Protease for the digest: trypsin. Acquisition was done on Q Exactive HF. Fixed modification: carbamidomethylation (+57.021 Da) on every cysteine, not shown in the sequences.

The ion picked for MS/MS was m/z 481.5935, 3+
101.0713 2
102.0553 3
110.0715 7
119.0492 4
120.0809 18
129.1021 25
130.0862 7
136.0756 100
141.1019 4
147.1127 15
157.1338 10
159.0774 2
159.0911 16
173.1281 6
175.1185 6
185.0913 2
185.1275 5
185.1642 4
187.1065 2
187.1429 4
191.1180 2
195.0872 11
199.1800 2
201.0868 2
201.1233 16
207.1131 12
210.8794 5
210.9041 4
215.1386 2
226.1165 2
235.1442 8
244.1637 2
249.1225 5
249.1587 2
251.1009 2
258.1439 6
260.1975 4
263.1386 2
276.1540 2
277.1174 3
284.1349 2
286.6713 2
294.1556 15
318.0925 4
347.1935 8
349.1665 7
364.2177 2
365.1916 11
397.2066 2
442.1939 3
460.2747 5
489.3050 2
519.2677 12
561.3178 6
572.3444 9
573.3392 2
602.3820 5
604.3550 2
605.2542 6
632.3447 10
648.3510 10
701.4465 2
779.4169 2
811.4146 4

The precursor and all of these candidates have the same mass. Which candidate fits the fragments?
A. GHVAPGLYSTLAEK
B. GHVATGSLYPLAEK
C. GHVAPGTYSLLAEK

Best fit: A

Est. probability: 99%
Annotation:
* 147.1127 = y1
* 276.1540 = y2
* 347.1935 = y3
* 460.2747 = y4
* 561.3178 = y5
* 648.3510 = y6
* 811.4146 = y7
* 195.0872 = b2
* 294.1556 = b3
* 365.1916 = b4
* 519.2677 = b6
* 632.3447 = b7
* 129.1021 = y1-H2O
* 130.0862 = y1-NH3
* 258.1439 = y2-H2O
* 397.2066 = y7-H2O 2+
* 604.3550 = a7
* 157.1338 = LA-CO internal
* 185.1275 = LA internal
* 187.1429 = TL-CO internal
* 201.0868 = AE internal
* 215.1386 = TL internal
* 226.1165 = APG internal
* 251.1009 = YS internal
* 102.0553 = immonium E
* 110.0715 = immonium H
* 136.0756 = immonium Y